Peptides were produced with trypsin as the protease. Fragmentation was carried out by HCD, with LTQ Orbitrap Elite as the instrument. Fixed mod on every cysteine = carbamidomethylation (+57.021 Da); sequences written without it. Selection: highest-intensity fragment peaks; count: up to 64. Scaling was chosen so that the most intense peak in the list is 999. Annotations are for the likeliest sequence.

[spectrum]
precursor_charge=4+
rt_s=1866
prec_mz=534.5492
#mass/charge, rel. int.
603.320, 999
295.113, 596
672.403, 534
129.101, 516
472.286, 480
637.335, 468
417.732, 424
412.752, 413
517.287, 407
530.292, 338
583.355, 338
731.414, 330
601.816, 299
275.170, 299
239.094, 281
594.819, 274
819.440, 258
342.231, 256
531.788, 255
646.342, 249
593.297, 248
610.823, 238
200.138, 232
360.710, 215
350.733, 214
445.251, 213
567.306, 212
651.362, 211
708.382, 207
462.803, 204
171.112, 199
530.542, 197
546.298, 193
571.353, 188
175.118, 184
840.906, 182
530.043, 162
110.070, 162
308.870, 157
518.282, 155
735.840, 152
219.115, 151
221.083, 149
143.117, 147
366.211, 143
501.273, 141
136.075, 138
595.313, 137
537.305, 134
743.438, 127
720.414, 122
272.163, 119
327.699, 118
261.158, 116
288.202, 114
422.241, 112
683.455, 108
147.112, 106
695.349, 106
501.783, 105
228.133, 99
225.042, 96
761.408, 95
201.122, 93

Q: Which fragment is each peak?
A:
603.320: y7+
637.335: b12-H2O++
417.732: b7++
530.292: prec-NH3++++
583.355: b5+
731.414: y8+
601.816: b11-H2O++
594.819: y13++
531.788: b9++
646.342: b12++
610.823: b11++
200.138: int NI-CO
360.710: b6++
445.251: y5+
567.306: b10++
651.362: y14++
708.382: y15++
530.542: prec-NH3++++ M+1
546.298: y6+
175.118: y1+
530.043: prec-H2O++++
110.070: immonium H
518.282: y16+++
366.211: y8++
537.305: y12++
720.414: b6+
501.783: y11++
228.133: int NI

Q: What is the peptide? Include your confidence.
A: RLLAEHNIDASAIKGTGVGGR
Chance of being right: 99%
Runners-up: nothing close

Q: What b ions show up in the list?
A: b5, b6, b7, b9, b10, b11 and b12.